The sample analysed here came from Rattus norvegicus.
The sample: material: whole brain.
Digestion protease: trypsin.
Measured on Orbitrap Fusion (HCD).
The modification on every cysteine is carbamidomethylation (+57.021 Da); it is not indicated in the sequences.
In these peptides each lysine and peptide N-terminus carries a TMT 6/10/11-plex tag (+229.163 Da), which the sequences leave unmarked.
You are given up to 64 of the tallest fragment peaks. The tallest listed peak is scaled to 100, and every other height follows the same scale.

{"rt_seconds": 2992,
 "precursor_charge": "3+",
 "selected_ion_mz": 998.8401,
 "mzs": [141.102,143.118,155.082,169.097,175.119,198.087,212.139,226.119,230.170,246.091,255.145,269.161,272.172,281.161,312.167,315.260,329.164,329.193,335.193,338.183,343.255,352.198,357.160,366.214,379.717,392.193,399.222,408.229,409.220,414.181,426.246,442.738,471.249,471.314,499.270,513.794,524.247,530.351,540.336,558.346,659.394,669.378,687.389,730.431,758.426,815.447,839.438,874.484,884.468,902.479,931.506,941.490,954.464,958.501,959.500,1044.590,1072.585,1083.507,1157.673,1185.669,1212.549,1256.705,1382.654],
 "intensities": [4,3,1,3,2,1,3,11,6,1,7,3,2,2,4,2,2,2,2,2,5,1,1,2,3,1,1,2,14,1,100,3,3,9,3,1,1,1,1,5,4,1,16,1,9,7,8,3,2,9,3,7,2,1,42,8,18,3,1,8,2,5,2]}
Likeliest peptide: LQSEAGSGILAPAGMGLEEDGLQDPGPR
Confidence in the match: 0.99
Mods: only the fixed ones; Calculated monoisotopic mass: 2993.4967 Da; Precursor mass error: +0.6 ppm; Intensity explained: 90%; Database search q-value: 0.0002; Taxon: Rattus norvegicus
Explained peaks: 426.246 is y4, 959.500 is b8, 1072.585 is b9, 687.389 is b4, 409.220 is y4-NH3, 226.119 is int PAG, 758.426 is b5, 471.314 is b2, 902.479 is b7, 839.438 is y8, 1044.590 is a9, 1185.669 is b10, 941.490 is b8-H2O, 255.145 is y2-NH3, 815.447 is b6, 230.170 is whole tag, 343.255 is b1, 1256.705 is b11, 558.346 is b3, 312.167 is y3-NH3, 141.102 is int AP-CO, 659.394 is a4, 169.097 is int AP, 874.484 is a7, 1083.507 is y10, 931.506 is a8, 1212.549 is y11, 272.172 is y2, 175.119 is y1, 954.464 is y9, 315.260 is a1, 884.468 is b7-H2O, 329.193 is y3, 1382.654 is y13, 530.351 is a3, 730.431 is a5, 524.247 is y5-NH3, 246.091 is int GMG, 414.181 is int PAGMG, 669.378 is b4-H2O, 1157.673 is a10, 540.336 is b3-H2O, 155.082 is int PG, 357.160 is int PAGM